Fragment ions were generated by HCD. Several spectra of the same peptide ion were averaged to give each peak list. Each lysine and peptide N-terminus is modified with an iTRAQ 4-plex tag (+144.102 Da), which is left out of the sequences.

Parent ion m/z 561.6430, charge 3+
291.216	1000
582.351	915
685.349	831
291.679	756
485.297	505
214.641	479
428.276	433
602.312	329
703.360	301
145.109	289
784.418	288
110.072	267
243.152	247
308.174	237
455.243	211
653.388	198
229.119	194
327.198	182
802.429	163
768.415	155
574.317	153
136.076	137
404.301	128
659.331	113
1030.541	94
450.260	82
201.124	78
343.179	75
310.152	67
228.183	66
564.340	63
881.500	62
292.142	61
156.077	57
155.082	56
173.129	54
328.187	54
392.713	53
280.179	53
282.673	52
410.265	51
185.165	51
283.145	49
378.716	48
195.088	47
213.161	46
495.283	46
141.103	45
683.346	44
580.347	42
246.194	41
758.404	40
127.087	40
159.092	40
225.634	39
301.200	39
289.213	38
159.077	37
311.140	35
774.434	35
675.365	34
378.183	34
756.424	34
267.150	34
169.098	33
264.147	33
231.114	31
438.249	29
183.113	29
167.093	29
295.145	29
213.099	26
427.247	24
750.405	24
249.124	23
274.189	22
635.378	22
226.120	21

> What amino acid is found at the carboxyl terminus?
Lysine, K.

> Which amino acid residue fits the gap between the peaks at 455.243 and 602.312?
gap=147.069; residue=phenylalanine (F); residue mass=147.068

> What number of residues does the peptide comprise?
The peptide is 12 residues long.

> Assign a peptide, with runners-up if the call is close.
YFFTVIDAPGHK [0.99]

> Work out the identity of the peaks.
291.216 y1, 582.351 y4, 685.349 b4-H2O, 291.679 y4^2+, 485.297 y3, 214.641 y2^2+, 428.276 y2, 602.312 b3, 703.360 b4, 145.109 cleaved tag, 784.418 b5-H2O, 110.072 immonium H, 243.152 y3^2+, 308.174 b1, 455.243 b2, 653.388 y5, 229.119 internal ID, 327.198 y5^2+, 802.429 b5, 768.415 y6, 574.317 a3, 136.076 immonium Y, 1030.541 b7, 201.124 internal TV, 564.340 y4-H2O, 881.500 y7, 292.142 internal PGH, 155.082 internal PG, 173.129 internal TV-CO, 328.187 internal VID, 280.179 a1, 410.265 y2-H2O, 185.165 internal VI-CO, 195.088 internal GH, 213.161 internal VI, 141.103 internal AP-CO, 127.087 internal PG-CO, 774.434 a5, 675.365 a4, 267.150 internal FF-CO, 169.098 internal AP, 231.114 internal FT-H2O, 183.113 internal TV-H2O, 167.093 internal GH-CO, 295.145 internal FF, 427.247 a2, 750.405 y6-H2O, 249.124 internal FT, 274.189 y1-NH3, 226.120 internal APG

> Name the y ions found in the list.
y1, y2, y3, y4, y5, y6 and y7.

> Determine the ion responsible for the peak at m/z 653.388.
Ion: y5. m/z: 653.388. Corresponds to the last 5 residues (APGHK), charge 1+.

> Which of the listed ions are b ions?
b1, b2, b3, b4, b5 and b7.